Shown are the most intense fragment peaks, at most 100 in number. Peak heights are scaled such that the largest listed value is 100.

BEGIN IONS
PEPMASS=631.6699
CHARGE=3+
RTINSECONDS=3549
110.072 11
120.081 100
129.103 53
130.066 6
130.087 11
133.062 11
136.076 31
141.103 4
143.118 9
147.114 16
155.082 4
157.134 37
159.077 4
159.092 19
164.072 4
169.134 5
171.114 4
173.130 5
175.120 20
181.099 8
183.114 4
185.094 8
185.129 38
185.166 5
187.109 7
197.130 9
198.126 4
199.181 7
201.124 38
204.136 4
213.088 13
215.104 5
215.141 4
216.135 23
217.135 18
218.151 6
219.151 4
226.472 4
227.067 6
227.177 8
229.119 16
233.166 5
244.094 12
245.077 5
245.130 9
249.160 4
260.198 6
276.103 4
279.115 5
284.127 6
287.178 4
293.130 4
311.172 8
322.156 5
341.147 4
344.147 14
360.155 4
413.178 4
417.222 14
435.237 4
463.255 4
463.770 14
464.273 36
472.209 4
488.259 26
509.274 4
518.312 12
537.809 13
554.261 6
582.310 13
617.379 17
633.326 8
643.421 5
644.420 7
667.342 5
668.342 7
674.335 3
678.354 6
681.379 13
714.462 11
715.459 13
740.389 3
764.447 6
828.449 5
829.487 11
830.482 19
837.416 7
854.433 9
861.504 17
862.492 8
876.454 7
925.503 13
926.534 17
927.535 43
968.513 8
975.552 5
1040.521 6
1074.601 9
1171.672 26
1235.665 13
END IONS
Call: VEDVSKPVNPFVFLM(+15.99)R (confidence 0.99)
Modified residues: oxidation on M15
Monoisotopic mass: 1891.9866 Da
Mass error: +0.7 ppm
Backbone bonds with an ion: 10 of 15
Observed mass: 1891.988 Da
Marked peaks: 120.081 is imm. F, 201.124 is a2, 1171.672 is y10-CH4SO, 175.120 is y1, 861.504 is y7-CH4SO, 617.379 is y5-CH4SO, 229.119 is b2, 344.147 is b3, 925.503 is y7, 1235.665 is y10, 582.310 is y4, 681.379 is y5, 518.312 is y4-CH4SO, 311.172 is int PVN, 968.513 is b9, 764.447 is y6-CH4SO, 828.449 is y6, 322.156 is y2, 975.552 is y8-CH4SO, 463.255 is y7++, 435.237 is y3

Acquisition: Digestion was done with trypsin. Note that fragmentation was by HCD.